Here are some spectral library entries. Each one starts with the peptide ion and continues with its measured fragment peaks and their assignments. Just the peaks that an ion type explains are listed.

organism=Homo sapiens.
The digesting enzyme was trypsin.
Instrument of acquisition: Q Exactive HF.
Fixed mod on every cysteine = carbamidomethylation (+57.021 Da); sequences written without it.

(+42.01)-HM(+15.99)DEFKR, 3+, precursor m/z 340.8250
110.072 18 imm(H)
112.087 9 imm(R-NH3)
120.081 100 imm(F)
143.598 6 y2-NH3(2+)
152.083 60 a1
158.094 6 y1-NH3
175.120 65 y1
180.078 5 b1
225.646 35 y3(2+)
263.115 7 b2-CH4SO
281.163 25 y4-H2O(2+)
286.190 10 y2-NH3
303.216 44 y2
319.493 26 precursor-CH4SO(3+)
347.682 5 y5(2+)
378.143 20 b3-CH4SO
442.142 8 b3
450.285 19 y3
507.186 10 b4-CH4SO
579.328 6 y4
694.358 5 y5
Confidence: strong, 85%

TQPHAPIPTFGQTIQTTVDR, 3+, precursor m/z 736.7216
110.071 7 imm(H)
120.081 69 imm(F)
171.113 11 internal PT-CO
175.120 45 y1
181.097 14 internal PT-H2O
186.088 12 internal GQ
199.108 12 internal PT
212.104 10 b2-H2O
213.087 7 b2-NH3
230.115 34 b2
235.120 42 internal PH
290.147 12 y2
306.157 22 internal PHA
333.158 7 internal FGQ
351.184 7 y6-H2O(2+)
389.217 7 y3
463.249 6 b9-H2O(2+)
464.227 12 b4
490.264 20 y4
507.269 7 a5
516.295 32 internal PHAPI
522.281 7 y9-H2O(2+)
531.259 9 internal PTFGQ
535.264 42 b5
574.302 7 b11(2+)
591.312 54 y5
632.313 14 b6
679.847 7 b13-H2O(2+)
701.362 14 y6-H2O
702.346 23 y6-NH3
717.406 8 a7
719.371 100 y6
727.391 6 b7-H2O
732.381 8 y13(2+)
745.402 76 b7
832.456 65 y7
915.502 7 y8-H2O
925.493 20 b9-H2O
933.504 68 y8
943.502 20 b9
1061.563 20 y9
1090.573 9 b10
1100.574 8 y10-H2O
1101.563 13 y10-NH3
1118.584 42 y10
1129.582 7 b11-H2O
1147.596 14 b11
1265.654 18 y11
1366.708 7 y12
1463.757 7 y13
Confidence: very strong, 99%